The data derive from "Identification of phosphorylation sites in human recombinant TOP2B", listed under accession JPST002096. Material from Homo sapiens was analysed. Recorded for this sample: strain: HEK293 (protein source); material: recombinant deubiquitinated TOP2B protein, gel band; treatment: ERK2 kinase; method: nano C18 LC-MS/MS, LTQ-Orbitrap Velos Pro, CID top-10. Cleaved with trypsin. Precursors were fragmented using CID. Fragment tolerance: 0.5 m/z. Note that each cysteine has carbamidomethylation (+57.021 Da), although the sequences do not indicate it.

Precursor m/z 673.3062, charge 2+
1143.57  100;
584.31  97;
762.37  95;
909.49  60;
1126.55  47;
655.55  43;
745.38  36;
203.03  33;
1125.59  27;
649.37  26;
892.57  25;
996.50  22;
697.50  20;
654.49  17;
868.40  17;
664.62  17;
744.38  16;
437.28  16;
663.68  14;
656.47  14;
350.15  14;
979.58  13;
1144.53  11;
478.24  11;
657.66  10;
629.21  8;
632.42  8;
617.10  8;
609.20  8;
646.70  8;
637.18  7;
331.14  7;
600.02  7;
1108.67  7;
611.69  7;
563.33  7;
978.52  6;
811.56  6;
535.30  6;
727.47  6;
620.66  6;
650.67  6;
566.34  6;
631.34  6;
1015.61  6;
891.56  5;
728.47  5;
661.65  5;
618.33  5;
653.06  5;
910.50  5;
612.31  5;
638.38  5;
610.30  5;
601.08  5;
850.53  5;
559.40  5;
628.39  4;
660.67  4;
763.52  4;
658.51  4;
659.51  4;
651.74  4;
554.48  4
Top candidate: SQDFGNLFSFPS 99%
Molecular formula: C62H84N14O20
Calculated mass: 1344.5986 Da
Precursor mass error: -0.6 ppm
Intensity explained: 72%
Cleavages seen: 8 of 11
Protein match: DNA topoisomerase 2-beta (TOP2B, Q02880)
Species: Homo sapiens
Precursor neutral mass: 1344.598 Da
Order not shown by the fragments: S1-D3, P11-S12
Assigned peaks:
1143.57  100 (b10);
584.31  97 (y5);
762.37  95 (b7);
909.49  60 (b8);
1126.55  47 (b10-17);
655.55  43 (unknown);
745.38  36 (b7-17);
203.03  33 (y2);
1125.59  27 (b10-18);
649.37  26 (b6);
892.57  25 (unknown);
996.50  22 (b9);
697.50  20 (y6);
654.49  17 (unknown);
868.40  17 (y8);
664.62  17 (p-18(2+));
744.38  16 (b7-18);
437.28  16 (y4);
663.68  14 (unknown);
656.47  14 (unknown);
350.15  14 (y3);
979.58  13 (unknown);
1144.53  11 (b10+i);
478.24  11 (b4);
657.66  10 (unknown);
629.21  8 (unknown);
632.42  8 (b6-17);
617.10  8 (unknown);
609.20  8 (unknown);
646.70  8 (unknown);
637.18  7 (unknown);
331.14  7 (b3);
600.02  7 (unknown);
1108.67  7 (unknown);
611.69  7 (unknown);
563.33  7 (unknown);
978.52  6 (b9-18);
811.56  6 (y7);
535.30  6 (b5);
727.47  6 (unknown);
620.66  6 (unknown);
650.67  6 (unknown);
566.34  6 (y5-18);
631.34  6 (b6-18);
1015.61  6 (y9);
891.56  5 (b8-18);
728.47  5 (unknown);
661.65  5 (unknown);
618.33  5 (unknown);
653.06  5 (unknown);
910.50  5 (b8+i);
612.31  5 (unknown);
638.38  5 (unknown);
610.30  5 (unknown);
601.08  5 (unknown);
850.53  5 (y8-18);
559.40  5 (unknown);
628.39  4 (unknown);
660.67  4 (unknown);
763.52  4 (b7+i);
658.51  4 (unknown);
659.51  4 (unknown);
651.74  4 (unknown);
554.48  4 (unknown)